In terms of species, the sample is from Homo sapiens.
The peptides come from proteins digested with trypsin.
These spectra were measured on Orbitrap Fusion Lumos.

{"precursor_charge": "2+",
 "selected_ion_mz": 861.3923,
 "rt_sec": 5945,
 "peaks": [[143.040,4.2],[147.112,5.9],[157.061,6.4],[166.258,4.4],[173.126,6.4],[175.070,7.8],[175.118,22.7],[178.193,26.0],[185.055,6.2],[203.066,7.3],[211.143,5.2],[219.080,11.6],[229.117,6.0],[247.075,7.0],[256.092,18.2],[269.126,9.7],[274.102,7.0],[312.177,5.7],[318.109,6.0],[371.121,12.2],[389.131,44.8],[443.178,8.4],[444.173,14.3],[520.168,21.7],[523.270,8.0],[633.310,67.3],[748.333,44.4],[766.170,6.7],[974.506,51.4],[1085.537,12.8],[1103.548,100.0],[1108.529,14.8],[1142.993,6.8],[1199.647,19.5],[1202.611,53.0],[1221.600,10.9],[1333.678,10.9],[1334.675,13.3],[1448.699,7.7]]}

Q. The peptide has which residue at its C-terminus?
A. It is arginine (R).

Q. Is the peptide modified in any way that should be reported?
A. No.

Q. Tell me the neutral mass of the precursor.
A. Take the m/z, subtract 1.00728, multiply what remains by 2, and you get 1720.770 Da.

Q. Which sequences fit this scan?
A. DSADMVELLDGYTHR [firm]

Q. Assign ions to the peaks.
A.
a2 175.070
y1 175.118
b2-H2O 185.055
b2 203.066
int DM-CO 219.080
int VE 229.117
int DM 247.075
b3-H2O 256.092
b3 274.102
y2 312.177
int ADM 318.109
b4-H2O 371.121
b4 389.131
b5 520.168
y5 633.310
y6 748.333
y8 974.506
y9-H2O 1085.537
y9 1103.548
y10 1202.611
y11 1333.678
y11 isotope 1334.675
y12 1448.699

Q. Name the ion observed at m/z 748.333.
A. The peak at m/z 748.333 is y6: the last 6 residues (DGYTHR), charge 1+.

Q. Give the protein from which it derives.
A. Kremen protein 1 (KREMEN1, Q96MU8), residues 263 to 277.

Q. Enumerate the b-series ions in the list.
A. b2, b3, b4 and b5.

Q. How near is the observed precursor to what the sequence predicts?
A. Error in ppm: -1.5 (calculated m/z 861.3936).